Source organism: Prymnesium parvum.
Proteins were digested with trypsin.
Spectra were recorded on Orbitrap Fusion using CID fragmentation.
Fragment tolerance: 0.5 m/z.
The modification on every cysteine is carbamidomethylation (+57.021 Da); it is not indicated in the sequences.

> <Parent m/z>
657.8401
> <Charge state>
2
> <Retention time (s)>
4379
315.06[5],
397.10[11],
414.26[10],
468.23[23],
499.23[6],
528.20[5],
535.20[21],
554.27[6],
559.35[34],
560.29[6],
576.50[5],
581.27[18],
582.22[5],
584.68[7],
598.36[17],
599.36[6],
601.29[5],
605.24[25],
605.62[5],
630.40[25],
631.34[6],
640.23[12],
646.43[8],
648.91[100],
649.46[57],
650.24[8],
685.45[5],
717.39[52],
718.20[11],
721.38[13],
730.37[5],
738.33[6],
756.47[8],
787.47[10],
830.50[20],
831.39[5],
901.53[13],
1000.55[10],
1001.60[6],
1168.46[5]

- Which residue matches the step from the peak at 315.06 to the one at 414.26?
  The gap equals 99.20 and corresponds to valine (V), which has a residue mass of 99.07.

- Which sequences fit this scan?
  QWVALSAPESAR (99%)

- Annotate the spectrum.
  b2 = 315.06 | b3-NH3 = 397.10 | b3 = 414.26 | b4-NH3 = 468.23 | y5 = 559.35 | y5 iso1 = 560.29 | b5-NH3 = 581.27 | b5-NH3 iso1 = 582.22 | b5 = 598.36 | b5 iso1 = 599.36 | y6 = 630.40 | y6 iso1 = 631.34 | p-H2O++ = 648.91 | b6 = 685.45 | y7 = 717.39 | y7 iso1 = 718.20 | b7-H2O = 738.33 | b7 = 756.47 | y8 = 830.50 | y8 iso1 = 831.39 | y9 = 901.53 | y10 = 1000.55 | y10 iso1 = 1001.60

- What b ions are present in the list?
  b2, b3, b5, b6 and b7.

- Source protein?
  Calmodulin (AB1Y20_003861, A0AB34J7S2), residues 824 to 835.

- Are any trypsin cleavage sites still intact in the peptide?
  None present.

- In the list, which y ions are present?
  y5, y6, y7, y8, y9 and y10.